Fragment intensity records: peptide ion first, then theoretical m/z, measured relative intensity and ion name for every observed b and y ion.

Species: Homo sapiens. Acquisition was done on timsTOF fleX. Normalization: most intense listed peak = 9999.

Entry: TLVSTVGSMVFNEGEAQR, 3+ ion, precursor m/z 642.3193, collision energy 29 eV
```
314.207|8876 (b3+)
374.215|6069 (y3+)
475.720|5507 (y8++)
502.287|2247 (b5+)
503.257|5732 (y4+)
525.254|7079 (y9++)
560.279|5956 (y5+)
601.356|4382 (b6+)
658.377|6293 (b7+)
662.801|7079 (y12++)
689.321|6518 (y6+)
712.335|5732 (y13++)
745.409|5732 (b8+)
803.364|9999 (y7+)
806.375|1124 (y15++)
855.909|5732 (y16++)
876.450|3484 (b9+)
950.433|8988 (y8+)
975.518|4494 (b10+)
1049.501|7192 (y9+)
1236.629|4270 (b12+)
1267.574|1686 (y11+)
```

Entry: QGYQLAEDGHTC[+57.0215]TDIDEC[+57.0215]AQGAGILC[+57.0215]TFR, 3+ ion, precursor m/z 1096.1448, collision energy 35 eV
```
322.187|6337 (y2+)
423.235|6479 (y3+)
561.790|9574 (y10++)
583.266|8593 (y4+)
696.350|8168 (y5+)
788.820|8593 (b14++)
790.373|4787 (b7+)
809.434|8027 (y6+)
866.455|7465 (y7+)
905.400|6054 (b8+)
937.492|5068 (y8+)
967.397|7607 (b17++)
994.514|1831 (y9+)
1122.572|6337 (y10+)
1146.960|5493 (b20++)
1210.990|9999 (b22++)
1239.500|1409 (b23++)
1296.042|7323 (b24++)
1579.684|1267 (y28++)
```

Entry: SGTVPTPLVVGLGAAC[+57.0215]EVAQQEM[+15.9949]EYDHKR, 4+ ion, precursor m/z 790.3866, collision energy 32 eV
```
690.304|9999 (y10++)
753.414|6186 (b8+)
852.483|3474 (b9+)
919.893|5336 (y14++)
955.412|5932 (y15++)
1008.572|4492 (b11+)
1019.441|5590 (y17++)
1104.494|4152 (y19++)
1154.028|4660 (y20++)
```

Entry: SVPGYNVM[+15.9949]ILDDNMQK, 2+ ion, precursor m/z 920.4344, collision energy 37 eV
```
635.282|3620 (y5+)
717.357|8793 (b7+)
750.309|8793 (y6+)
863.393|4655 (y7+)
864.392|9999 (b8+)
977.476|9481 (b9+)
1222.581|8793 (y10+)
```

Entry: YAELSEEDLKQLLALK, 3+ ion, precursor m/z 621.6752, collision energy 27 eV
```
364.150|2317 (b3+)
444.318|3784 (y4+)
463.823|4294 (y8++)
477.234|2541 (b4+)
557.402|2768 (y5+)
585.858|3672 (y10++)
685.461|2541 (y6+)
693.896|7343 (y12++)
750.438|4067 (y13++)
802.414|2597 (b14++)
814.959|3388 (y14++)
850.477|9999 (y15++)
926.640|5082 (y8+)
937.379|3276 (b8+)
1170.709|1808 (y10+)
1299.752|1638 (y11+)
1386.784|1130 (y12+)
```

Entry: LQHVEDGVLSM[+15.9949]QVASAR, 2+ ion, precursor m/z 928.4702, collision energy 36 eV
```
404.225|9999 (y4+)
478.277|8622 (b4+)
503.294|8876 (y5+)
607.320|3874 (b5+)
722.347|8124 (b6+)
778.388|1125 (y7+)
865.420|2624 (y8+)
878.437|5873 (b8+)
```

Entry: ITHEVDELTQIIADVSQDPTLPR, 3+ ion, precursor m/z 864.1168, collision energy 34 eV
```
272.172|6196 (y2+)
385.256|7065 (y3+)
486.303|5327 (y4+)
519.759|4565 (b9++)
583.356|9999 (y5+)
583.788|6845 (b10++)
640.330|7172 (b11++)
696.872|5219 (b12++)
698.383|3479 (y6+)
712.891|7934 (y13++)
732.391|5761 (b13++)
789.904|7172 (b14++)
824.378|4348 (b7+)
826.442|5327 (y7+)
827.444|4672 (y15++)
839.438|4238 (b15++)
882.954|5869 (b16++)
883.986|5761 (y16++)
913.474|6738 (y8+)
937.463|2174 (b8+)
946.984|8803 (b17++)
1012.542|5219 (y9+)
1038.510|5107 (b9+)
1103.547|7719 (b20++)
1127.569|6410 (y10+)
1160.089|4565 (b21++)
1166.569|3913 (b10+)
1198.606|5541 (y11+)
1279.653|2500 (b11+)
```